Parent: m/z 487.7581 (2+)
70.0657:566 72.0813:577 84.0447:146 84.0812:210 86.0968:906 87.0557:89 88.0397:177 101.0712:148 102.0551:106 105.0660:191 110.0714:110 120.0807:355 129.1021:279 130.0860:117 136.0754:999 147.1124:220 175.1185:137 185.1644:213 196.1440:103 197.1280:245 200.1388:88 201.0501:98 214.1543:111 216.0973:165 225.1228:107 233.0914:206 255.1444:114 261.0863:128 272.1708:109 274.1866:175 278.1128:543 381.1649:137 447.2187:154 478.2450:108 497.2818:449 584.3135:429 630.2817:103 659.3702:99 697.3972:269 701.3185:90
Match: YNISPQPR 0.99
Modifications: none
Theoretical neutral mass: 973.4981 Da
Mass error: +3.6 ppm
Matched intensity: 53%
Bond coverage: 5 of 7
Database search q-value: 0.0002
Protein match: protein-arginine deiminase (PADI1, A0A671YIK1)
Measured neutral mass: 973.502 Da
Stretches of unproven order: Y1-N2, P5-Q6
Peak labels:
70.0657 566 immonium P
72.0813 577 ?
84.0447 146 immonium Q-NH3
84.0812 210 ?
86.0968 906 immonium L/I
87.0557 89 immonium N
88.0397 177 ?
101.0712 148 immonium Q
102.0551 106 ?
105.0660 191 ?
110.0714 110 ?
120.0807 355 ?
129.1021 279 ?
130.0860 117 ?
136.0754 999 immonium Y
147.1124 220 ?
175.1185 137 y1
185.1644 213 ?
196.1440 103 ?
197.1280 245 ?
200.1388 88 ?
201.0501 98 ?
214.1543 111 ?
216.0973 165 ?
225.1228 107 ?
233.0914 206 ?
255.1444 114 y2-NH3
261.0863 128 b2-NH3
272.1708 109 y2
274.1866 175 ?
278.1128 543 b2
381.1649 137 ?
447.2187 154 ?
478.2450 108 ?
497.2818 449 y4
584.3135 429 y5
630.2817 103 ?
659.3702 99 ?
697.3972 269 y6
701.3185 90 ?

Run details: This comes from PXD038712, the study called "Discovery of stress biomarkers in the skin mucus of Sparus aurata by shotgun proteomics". Derived from Sparus aurata. Conditions of this sample: material: skin mucus; treatment: hypoxia. Digestion was done with trypsin. Run on Q Exactive.